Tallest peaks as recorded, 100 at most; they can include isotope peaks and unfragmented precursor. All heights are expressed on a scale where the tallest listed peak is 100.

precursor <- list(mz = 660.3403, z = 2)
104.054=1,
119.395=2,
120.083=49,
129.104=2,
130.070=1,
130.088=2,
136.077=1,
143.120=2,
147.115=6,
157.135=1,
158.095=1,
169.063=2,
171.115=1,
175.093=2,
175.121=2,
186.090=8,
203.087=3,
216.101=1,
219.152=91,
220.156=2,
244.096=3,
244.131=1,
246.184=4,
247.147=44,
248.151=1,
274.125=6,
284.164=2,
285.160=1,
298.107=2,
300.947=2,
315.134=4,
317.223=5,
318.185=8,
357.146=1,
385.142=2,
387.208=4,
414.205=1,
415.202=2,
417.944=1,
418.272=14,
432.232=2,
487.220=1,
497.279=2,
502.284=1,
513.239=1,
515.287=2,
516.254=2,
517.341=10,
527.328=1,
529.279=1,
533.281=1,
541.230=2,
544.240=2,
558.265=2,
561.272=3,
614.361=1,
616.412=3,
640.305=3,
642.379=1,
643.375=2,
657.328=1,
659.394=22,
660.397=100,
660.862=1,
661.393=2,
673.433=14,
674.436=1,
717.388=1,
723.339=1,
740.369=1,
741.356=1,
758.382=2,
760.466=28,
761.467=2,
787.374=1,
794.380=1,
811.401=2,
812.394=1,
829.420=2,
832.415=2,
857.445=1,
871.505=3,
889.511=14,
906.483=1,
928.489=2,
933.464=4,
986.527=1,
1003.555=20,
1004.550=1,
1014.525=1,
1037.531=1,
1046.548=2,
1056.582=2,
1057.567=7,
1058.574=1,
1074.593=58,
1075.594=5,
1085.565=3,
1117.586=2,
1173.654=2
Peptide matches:
1. MAALTDEELQAK | 0.90
PTMs: none
Calculated monoisotopic mass: 1318.6439 Da
Matched intensity: 6%
Cleavages seen: 6 of 11
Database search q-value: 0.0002
Annotation:
* 147.115 = y1
* 717.388 = y6
* 832.415 = y7
* 933.464 = y8
* 1046.548 = y9
* 1117.586 = y10
* 203.087 = b2
* 274.125 = b3
* 387.208 = b4
* 129.104 = y1-18
* 130.088 = y1-17
* 175.093 = a2
* 104.054 = imm. M
Another precursor seems to contribute: FVANESGVVTAVK, 2+, precursor 660.87. Ions: y2 246.184, b2 247.147, y3 317.223, b3 318.185, y4 418.272, b4 432.232, y5 517.341, b5 561.272, y6 616.412, y7 673.433, y8 760.466, y9 889.511, y10 1003.555, y11 1074.593

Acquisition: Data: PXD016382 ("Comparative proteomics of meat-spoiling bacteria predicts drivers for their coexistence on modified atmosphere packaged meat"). Protease for the digest: trypsin. Mass spectrometer Q Exactive HF-X, fragmentation HCD.